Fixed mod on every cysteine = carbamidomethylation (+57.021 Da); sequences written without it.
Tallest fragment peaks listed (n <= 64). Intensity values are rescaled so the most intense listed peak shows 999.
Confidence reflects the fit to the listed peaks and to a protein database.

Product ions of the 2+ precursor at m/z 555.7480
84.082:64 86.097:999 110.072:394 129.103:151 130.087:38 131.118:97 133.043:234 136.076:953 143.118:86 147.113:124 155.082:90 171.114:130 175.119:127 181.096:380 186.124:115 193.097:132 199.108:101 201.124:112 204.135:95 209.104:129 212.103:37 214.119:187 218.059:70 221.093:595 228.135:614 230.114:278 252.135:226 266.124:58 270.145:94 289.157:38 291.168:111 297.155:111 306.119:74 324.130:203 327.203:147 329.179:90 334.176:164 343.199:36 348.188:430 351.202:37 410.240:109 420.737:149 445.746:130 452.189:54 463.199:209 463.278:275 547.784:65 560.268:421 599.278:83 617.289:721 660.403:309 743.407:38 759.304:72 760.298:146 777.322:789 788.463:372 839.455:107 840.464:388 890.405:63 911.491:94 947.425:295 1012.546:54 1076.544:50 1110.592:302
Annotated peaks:
mz,ion
84.082,immonium K-NH3
86.097,immonium L/I
129.103,y1-H2O
130.087,y1-NH3
133.043,immonium C(cam)
136.076,immonium Y
143.118,int. GL-CO
147.113,y1
155.082,int. GP
171.114,int. GL
186.124,y2-H2O
193.097,a2
204.135,y2
218.059,int. CG
221.093,b2
291.168,y3
334.176,b3
348.188,y4
560.268,y6
599.278,y7-H2O
617.289,y7
759.304,y8-H2O
760.298,y8-NH3
777.322,y8
890.405,y9
947.425,y10
Suggested sequence: YGLCGPN[Deamidated]GSGK
Confidence: 0.98
Modified residues: deamidation on N7
Formula: C46H71N13O17S
Theoretical neutral mass: 1109.4812 Da
Precursor error: +0.3 ppm
Cleavages seen: 9 of 10
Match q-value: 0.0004
Protein match: Elongation factor 3 (SMACR_03040, A0A8S8ZNZ7)
Location: 466-476
Measured neutral mass: 1109.481 Da
Order taken from the database: P6-N7

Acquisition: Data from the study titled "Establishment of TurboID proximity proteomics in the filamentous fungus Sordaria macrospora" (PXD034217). Organism: Sordaria macrospora. Sample conditions: material: mycelium; medium: Sordaria Westergaard's medium with 50 nM biotin and 40 mg/L arginine; time: 4 days growth; treatment: biotin boost 10 µM, 30 min; extract: biotin affinity purification (Strep-Tactin). The proteins underwent trypsin digestion. Acquired on Q Exactive HF. Peaks come from MaxQuant's processed lists, in which most multiply charged fragments are given as 1+.